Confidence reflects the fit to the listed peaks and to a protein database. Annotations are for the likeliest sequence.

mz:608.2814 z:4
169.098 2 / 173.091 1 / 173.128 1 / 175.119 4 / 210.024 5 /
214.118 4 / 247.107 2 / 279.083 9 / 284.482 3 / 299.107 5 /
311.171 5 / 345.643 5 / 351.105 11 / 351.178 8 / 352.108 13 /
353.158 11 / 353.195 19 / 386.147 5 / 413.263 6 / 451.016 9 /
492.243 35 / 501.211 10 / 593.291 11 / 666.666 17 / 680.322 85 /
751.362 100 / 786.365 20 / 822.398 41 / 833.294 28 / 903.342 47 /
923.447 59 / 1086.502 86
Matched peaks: 175.12 y1 +R; 492.24 y4 +TTD; 593.29 y5 +T; 680.32 y6 +S; 751.36 y7 +A; 822.40 y8 +A; 923.45 y9 +T; 1086.50 y10 +Y; 214.12 b3 +AAA; 311.17 b4 +P; 903.34 b10; 169.10 internal AP; 173.09 internal TA; 386.15 internal PAGC[Carbamidomethyl]
First choice: AAAPAGC[Carbamidomethyl]C[Carbamidomethyl]SGIQSLYTAASTTTDR
Posterior probability: 90%
PTMs: carbamidomethylation on C7 and carbamidomethylation on C8
Precursor error: +0.6 ppm
Explained intensity: 73%
Bonds covered: 11 of 23
Observed mass: 2429.096 Da
Order not fixed by the main ion series: A5-G10, I11-L14, T21-D23

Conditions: The digest was prepared with trypsin. Mass spectrometer: Q Exactive.